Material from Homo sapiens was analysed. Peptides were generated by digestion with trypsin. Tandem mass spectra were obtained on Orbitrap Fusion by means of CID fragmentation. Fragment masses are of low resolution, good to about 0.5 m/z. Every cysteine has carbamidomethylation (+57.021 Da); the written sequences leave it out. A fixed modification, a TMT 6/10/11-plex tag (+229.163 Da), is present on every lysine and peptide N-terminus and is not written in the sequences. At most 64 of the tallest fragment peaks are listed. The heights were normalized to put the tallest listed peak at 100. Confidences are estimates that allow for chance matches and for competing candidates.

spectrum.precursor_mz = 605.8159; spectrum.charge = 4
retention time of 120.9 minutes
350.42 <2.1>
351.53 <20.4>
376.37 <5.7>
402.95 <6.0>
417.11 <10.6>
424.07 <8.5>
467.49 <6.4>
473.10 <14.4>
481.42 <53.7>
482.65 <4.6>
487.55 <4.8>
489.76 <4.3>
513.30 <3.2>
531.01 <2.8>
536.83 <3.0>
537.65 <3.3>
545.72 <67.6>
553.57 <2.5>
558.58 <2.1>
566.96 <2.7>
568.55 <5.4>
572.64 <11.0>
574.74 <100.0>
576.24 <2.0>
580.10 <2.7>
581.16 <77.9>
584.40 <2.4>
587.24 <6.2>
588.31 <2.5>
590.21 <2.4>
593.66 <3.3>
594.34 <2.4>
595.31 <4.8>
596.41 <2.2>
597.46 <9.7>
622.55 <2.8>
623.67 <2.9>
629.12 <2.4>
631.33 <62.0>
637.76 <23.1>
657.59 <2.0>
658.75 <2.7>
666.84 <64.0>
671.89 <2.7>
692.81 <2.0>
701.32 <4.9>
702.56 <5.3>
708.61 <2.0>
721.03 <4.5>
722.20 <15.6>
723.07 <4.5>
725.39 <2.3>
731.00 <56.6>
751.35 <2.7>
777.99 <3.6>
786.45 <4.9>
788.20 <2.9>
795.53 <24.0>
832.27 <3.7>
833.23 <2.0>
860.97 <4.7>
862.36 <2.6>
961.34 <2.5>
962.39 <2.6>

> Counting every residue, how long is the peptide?
Peptide length = 16 residues.

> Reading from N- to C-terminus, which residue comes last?
Lysine, K.

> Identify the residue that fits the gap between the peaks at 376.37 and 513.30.
With a residue mass of 137.06, histidine (H) matches the gap of 136.93.

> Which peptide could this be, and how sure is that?
1) HGYNMEQALGMLFWHK | 0.99

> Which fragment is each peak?
581.16: b(8)++; 545.72: y(6)++ or b(7)++; 666.84: y(9)++; 631.33: y(8)++; 481.42: b(6)++; 637.76: b(9)++; 351.53: b(4)++; 722.20: b(11)-H2O++ or y(10)-NH3++; 417.11: b(5)++; 424.07: b(2)+; 587.24: b(3)+; 376.37: y(1)+; 701.32: b(4)+; 832.27: b(5)+; 513.30: y(2)+; 588.31: b(3)+ M+1; 961.34: b(6)+; 833.23: b(5)+ M+1